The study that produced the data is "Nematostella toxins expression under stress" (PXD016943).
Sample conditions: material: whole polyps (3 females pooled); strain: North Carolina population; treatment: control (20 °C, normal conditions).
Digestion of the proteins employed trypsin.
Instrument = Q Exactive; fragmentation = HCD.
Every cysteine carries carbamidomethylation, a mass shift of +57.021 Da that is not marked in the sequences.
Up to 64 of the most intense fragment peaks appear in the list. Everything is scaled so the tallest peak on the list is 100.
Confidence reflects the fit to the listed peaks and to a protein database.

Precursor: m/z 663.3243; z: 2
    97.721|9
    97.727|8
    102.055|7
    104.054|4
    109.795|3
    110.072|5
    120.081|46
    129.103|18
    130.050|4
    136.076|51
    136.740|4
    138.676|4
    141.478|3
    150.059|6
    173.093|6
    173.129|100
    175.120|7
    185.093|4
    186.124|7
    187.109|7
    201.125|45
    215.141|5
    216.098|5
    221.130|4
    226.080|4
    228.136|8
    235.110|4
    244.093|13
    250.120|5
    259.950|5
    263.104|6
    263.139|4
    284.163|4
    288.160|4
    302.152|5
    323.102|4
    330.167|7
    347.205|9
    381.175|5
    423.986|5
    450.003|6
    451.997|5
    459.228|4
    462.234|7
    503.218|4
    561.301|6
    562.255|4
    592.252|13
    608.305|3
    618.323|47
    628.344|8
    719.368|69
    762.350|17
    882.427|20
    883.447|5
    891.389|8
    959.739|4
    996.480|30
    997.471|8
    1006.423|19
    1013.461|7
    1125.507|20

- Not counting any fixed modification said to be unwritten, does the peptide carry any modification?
  No reportable modification.

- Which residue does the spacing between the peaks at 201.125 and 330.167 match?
  The residue mass of glutamate (E) is 129.043, which matches the gap of 129.042.

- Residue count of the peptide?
  The peptide has 12 residues.

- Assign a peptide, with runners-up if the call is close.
  SLENYTGVDTAR [0.99]

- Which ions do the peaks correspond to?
  175.120: y1, 347.205: y3, 462.234: y4, 561.301: y5, 618.323: y6, 719.368: y7, 882.427: y8, 996.480: y9, 1125.507: y10, 201.125: b2, 330.167: b3, 173.129: a2, 173.093: internal TA, 216.098: internal EN-CO, 244.093: internal EN, 102.055: imm(E), 136.076: imm(Y)

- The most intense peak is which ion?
  m/z 173.129 is assigned as a2, that is, the first 2 residues (SL), charge 1+, minus CO.

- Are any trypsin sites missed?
  No missed cleavages.